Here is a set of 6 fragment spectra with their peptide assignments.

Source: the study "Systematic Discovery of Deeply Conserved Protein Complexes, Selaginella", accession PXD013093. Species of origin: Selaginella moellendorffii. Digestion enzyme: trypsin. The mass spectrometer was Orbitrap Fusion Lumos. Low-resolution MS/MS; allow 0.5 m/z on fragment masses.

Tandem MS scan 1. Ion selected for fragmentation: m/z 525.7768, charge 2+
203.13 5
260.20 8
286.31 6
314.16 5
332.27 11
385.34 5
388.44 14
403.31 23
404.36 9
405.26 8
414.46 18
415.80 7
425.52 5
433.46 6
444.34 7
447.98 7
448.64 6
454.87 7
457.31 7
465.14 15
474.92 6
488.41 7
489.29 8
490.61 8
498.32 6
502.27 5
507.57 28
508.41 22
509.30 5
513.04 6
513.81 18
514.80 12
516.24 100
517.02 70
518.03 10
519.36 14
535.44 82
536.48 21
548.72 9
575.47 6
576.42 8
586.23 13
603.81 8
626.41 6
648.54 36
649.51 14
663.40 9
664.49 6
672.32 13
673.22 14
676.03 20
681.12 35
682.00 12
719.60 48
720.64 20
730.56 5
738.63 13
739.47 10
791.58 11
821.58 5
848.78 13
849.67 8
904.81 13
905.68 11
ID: DSEAIFQLK - 0.99
Ions assigned:
203.13 5 b2+
260.20 8 y2+
286.31 6 unknown
314.16 5 b3-H2O+
332.27 11 b3+
385.34 5 b4-H2O+
388.44 14 y3+
403.31 23 b4+
404.36 9 unknown
405.26 8 unknown
414.46 18 unknown
415.80 7 unknown
425.52 5 unknown
433.46 6 unknown
444.34 7 unknown
447.98 7 unknown
448.64 6 unknown
454.87 7 unknown
457.31 7 unknown
465.14 15 unknown
474.92 6 unknown
488.41 7 a5+
489.29 8 unknown
490.61 8 unknown
498.32 6 b5-H2O+
502.27 5 unknown
507.57 28 unknown
508.41 22 unknown
509.30 5 unknown
513.04 6 unknown
513.81 18 unknown
514.80 12 unknown
516.24 100 unknown
517.02 70 unknown
518.03 10 unknown
519.36 14 unknown
535.44 82 y4+
536.48 21 y4+ M+1
548.72 9 unknown
575.47 6 unknown
576.42 8 unknown
586.23 13 unknown
603.81 8 unknown
626.41 6 unknown
648.54 36 y5+
649.51 14 y5+ M+1
663.40 9 b6+
664.49 6 unknown
672.32 13 unknown
673.22 14 unknown
676.03 20 unknown
681.12 35 unknown
682.00 12 unknown
719.60 48 y6+
720.64 20 y6+ M+1
730.56 5 unknown
738.63 13 unknown
739.47 10 unknown
791.58 11 b7+
821.58 5 unknown
848.78 13 unknown
849.67 8 unknown
904.81 13 unknown
905.68 11 unknown

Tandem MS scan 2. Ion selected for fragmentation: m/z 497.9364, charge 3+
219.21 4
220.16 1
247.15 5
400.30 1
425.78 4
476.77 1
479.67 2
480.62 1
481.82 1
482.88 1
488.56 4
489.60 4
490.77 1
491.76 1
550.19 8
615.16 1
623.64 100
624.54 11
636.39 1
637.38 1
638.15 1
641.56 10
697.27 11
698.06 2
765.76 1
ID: VFFDVEIGGKPAGR - 0.90
Ions assigned:
219.21 4 a2+
220.16 1 unknown
247.15 5 b2+
400.30 1 unknown
425.78 4 b7++
476.77 1 unknown
479.67 2 unknown
480.62 1 unknown
481.82 1 unknown
482.88 1 unknown
488.56 4 unknown
489.60 4 unknown
490.77 1 unknown
491.76 1 unknown
550.19 8 y11++
615.16 1 unknown
623.64 100 y12++
624.54 11 unknown
636.39 1 unknown
637.38 1 unknown
638.15 1 unknown
641.56 10 unknown
697.27 11 y13++
698.06 2 unknown
765.76 1 unknown

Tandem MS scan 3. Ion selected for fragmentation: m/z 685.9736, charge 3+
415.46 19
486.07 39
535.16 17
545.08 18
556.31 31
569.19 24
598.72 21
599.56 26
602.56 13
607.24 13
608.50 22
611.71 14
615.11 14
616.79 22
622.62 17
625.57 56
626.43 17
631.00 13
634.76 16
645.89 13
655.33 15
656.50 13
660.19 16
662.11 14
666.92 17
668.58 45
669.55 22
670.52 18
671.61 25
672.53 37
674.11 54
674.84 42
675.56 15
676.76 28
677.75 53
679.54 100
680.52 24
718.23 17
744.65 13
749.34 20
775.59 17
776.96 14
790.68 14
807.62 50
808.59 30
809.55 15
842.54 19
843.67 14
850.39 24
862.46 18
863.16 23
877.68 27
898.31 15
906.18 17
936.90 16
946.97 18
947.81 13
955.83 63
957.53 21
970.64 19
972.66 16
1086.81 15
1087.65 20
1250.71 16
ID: KNDPNSWDEYQGDGFGVK - 0.99
Ions assigned:
415.46 19 unknown
486.07 39 y9++
535.16 17 unknown
545.08 18 unknown
556.31 31 unknown
569.19 24 unknown
598.72 21 unknown
599.56 26 unknown
602.56 13 unknown
607.24 13 unknown
608.50 22 unknown
611.71 14 unknown
615.11 14 unknown
616.79 22 unknown
622.62 17 y6+
625.57 56 b10++
626.43 17 unknown
631.00 13 unknown
634.76 16 unknown
645.89 13 unknown
655.33 15 unknown
656.50 13 unknown
660.19 16 unknown
662.11 14 unknown
666.92 17 unknown
668.58 45 unknown
669.55 22 unknown
670.52 18 unknown
671.61 25 unknown
672.53 37 unknown
674.11 54 unknown
674.84 42 unknown
675.56 15 unknown
676.76 28 unknown
677.75 53 unknown
679.54 100 y7+
680.52 24 y7+ M+1
718.23 17 b12++
744.65 13 y13++
749.34 20 unknown
775.59 17 b13++
776.96 14 unknown
790.68 14 unknown
807.62 50 y8+
808.59 30 y8+ M+1
809.55 15 unknown
842.54 19 b7+
843.67 14 unknown
850.39 24 unknown
862.46 18 unknown
863.16 23 unknown
877.68 27 b15++
898.31 15 unknown
906.18 17 b16++
936.90 16 unknown
946.97 18 unknown
947.81 13 unknown
955.83 63 b17++
957.53 21 b8+
970.64 19 y9+
972.66 16 unknown
1086.81 15 unknown
1087.65 20 unknown
1250.71 16 unknown

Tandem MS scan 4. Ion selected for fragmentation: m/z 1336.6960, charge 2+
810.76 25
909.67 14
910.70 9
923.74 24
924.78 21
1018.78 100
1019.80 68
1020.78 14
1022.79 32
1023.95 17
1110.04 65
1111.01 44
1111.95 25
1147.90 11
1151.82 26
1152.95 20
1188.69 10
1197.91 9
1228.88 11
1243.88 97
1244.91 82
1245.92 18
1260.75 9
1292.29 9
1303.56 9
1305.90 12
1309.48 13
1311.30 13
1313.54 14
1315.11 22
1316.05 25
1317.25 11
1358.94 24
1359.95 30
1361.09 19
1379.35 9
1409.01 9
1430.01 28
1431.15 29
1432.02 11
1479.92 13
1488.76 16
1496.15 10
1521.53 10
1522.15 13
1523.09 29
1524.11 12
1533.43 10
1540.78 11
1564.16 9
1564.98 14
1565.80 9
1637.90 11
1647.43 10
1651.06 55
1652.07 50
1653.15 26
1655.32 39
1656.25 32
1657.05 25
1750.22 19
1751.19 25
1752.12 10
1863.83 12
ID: VIAEGVQLLVEYDPQPPFDSGSLAK - 0.90
Ions assigned:
810.76 25 b8+
909.67 14 unknown
910.70 9 unknown
923.74 24 b9+
924.78 21 unknown
1018.78 100 y10+
1019.80 68 y10+ M+1
1020.78 14 unknown
1022.79 32 b10+
1023.95 17 b10+ M+1
1110.04 65 unknown
1111.01 44 unknown
1111.95 25 unknown
1147.90 11 unknown
1151.82 26 b11+
1152.95 20 b11+ M+1
1188.69 10 unknown
1197.91 9 unknown
1228.88 11 unknown
1243.88 97 y12+
1244.91 82 y12+ M+1
1245.92 18 unknown
1260.75 9 unknown
1292.29 9 unknown
1303.56 9 unknown
1305.90 12 unknown
1309.48 13 unknown
1311.30 13 unknown
1313.54 14 unknown
1315.11 22 b12+
1316.05 25 unknown
1317.25 11 unknown
1358.94 24 y13+
1359.95 30 unknown
1361.09 19 unknown
1379.35 9 unknown
1409.01 9 unknown
1430.01 28 b13+
1431.15 29 b13+ M+1
1432.02 11 unknown
1479.92 13 unknown
1488.76 16 unknown
1496.15 10 unknown
1521.53 10 unknown
1522.15 13 y14+
1523.09 29 unknown
1524.11 12 unknown
1533.43 10 unknown
1540.78 11 unknown
1564.16 9 unknown
1564.98 14 unknown
1565.80 9 unknown
1637.90 11 unknown
1647.43 10 unknown
1651.06 55 y15+
1652.07 50 y15+ M+1
1653.15 26 unknown
1655.32 39 b15+
1656.25 32 b15+ M+1
1657.05 25 unknown
1750.22 19 y16+
1751.19 25 y16+ M+1
1752.12 10 unknown
1863.83 12 unknown

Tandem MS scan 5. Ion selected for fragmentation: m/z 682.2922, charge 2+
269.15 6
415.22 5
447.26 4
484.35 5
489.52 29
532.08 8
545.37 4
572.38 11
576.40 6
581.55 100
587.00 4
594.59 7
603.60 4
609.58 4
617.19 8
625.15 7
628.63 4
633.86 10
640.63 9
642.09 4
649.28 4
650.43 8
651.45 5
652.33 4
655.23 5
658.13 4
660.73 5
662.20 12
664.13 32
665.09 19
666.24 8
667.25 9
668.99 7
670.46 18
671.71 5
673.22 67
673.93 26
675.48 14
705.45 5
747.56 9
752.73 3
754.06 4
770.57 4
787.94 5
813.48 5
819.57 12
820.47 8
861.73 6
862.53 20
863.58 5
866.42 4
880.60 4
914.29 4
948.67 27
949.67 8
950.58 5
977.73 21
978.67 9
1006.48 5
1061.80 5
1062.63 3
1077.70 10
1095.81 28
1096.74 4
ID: DSPSPQC(+57.02)C(+57.02)SVAR - 0.90
Ions assigned:
269.15 6 unknown
415.22 5 y4-NH3+
447.26 4 unknown
484.35 5 b5+
489.52 29 y8++
532.08 8 unknown
545.37 4 unknown
572.38 11 y10-H2O++
576.40 6 unknown
581.55 100 y10++
587.00 4 unknown
594.59 7 unknown
603.60 4 unknown
609.58 4 unknown
617.19 8 unknown
625.15 7 unknown
628.63 4 unknown
633.86 10 unknown
640.63 9 unknown
642.09 4 unknown
649.28 4 unknown
650.43 8 unknown
651.45 5 unknown
652.33 4 unknown
655.23 5 unknown
658.13 4 unknown
660.73 5 unknown
662.20 12 unknown
664.13 32 unknown
665.09 19 unknown
666.24 8 unknown
667.25 9 unknown
668.99 7 unknown
670.46 18 unknown
671.71 5 unknown
673.22 67 precursor-H2O++
673.93 26 unknown
675.48 14 unknown
705.45 5 unknown
747.56 9 unknown
752.73 3 unknown
754.06 4 unknown
770.57 4 unknown
787.94 5 unknown
813.48 5 unknown
819.57 12 unknown
820.47 8 unknown
861.73 6 unknown
862.53 20 unknown
863.58 5 unknown
866.42 4 unknown
880.60 4 unknown
914.29 4 b8-H2O+
948.67 27 unknown
949.67 8 unknown
950.58 5 unknown
977.73 21 unknown
978.67 9 unknown
1006.48 5 unknown
1061.80 5 unknown
1062.63 3 unknown
1077.70 10 unknown
1095.81 28 unknown
1096.74 4 unknown

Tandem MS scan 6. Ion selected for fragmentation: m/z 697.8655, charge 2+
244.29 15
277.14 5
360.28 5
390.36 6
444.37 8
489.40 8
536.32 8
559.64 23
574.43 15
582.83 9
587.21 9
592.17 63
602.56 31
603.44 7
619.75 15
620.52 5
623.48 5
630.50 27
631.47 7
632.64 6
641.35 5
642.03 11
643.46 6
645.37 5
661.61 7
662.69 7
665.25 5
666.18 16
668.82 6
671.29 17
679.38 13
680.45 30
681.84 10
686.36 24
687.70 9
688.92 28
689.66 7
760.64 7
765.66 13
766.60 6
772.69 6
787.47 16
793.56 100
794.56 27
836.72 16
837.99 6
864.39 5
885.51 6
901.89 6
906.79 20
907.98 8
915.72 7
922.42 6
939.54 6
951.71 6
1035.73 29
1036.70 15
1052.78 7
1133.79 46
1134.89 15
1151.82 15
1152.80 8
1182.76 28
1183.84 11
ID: IVM(+15.99)ELYADTVPK - 0.99
Ions assigned:
244.29 15 y2+
277.14 5 unknown
360.28 5 b3+
390.36 6 unknown
444.37 8 y4+
489.40 8 b4+
536.32 8 unknown
559.64 23 y5+
574.43 15 a5+
582.83 9 unknown
587.21 9 unknown
592.17 63 y10++
602.56 31 b5+
603.44 7 b5+ M+1
619.75 15 unknown
620.52 5 unknown
623.48 5 unknown
630.50 27 y6+
631.47 7 y6+ M+1
632.64 6 unknown
641.35 5 unknown
642.03 11 unknown
643.46 6 unknown
645.37 5 unknown
661.61 7 unknown
662.69 7 unknown
665.25 5 unknown
666.18 16 unknown
668.82 6 unknown
671.29 17 unknown
679.38 13 unknown
680.45 30 unknown
681.84 10 unknown
686.36 24 unknown
687.70 9 unknown
688.92 28 precursor-H2O++
689.66 7 unknown
760.64 7 unknown
765.66 13 b6+
766.60 6 b6+ M+1
772.69 6 unknown
787.47 16 unknown
793.56 100 y7+
794.56 27 y7+ M+1
836.72 16 b7+
837.99 6 unknown
864.39 5 unknown
885.51 6 unknown
901.89 6 unknown
906.79 20 y8+
907.98 8 y8+ M+1
915.72 7 unknown
922.42 6 unknown
939.54 6 unknown
951.71 6 b8+
1035.73 29 y9+
1036.70 15 y9+ M+1
1052.78 7 b9+
1133.79 46 b10-H2O+
1134.89 15 b10-H2O+ M+1
1151.82 15 b10+
1152.80 8 b10+ M+1
1182.76 28 y10+
1183.84 11 y10+ M+1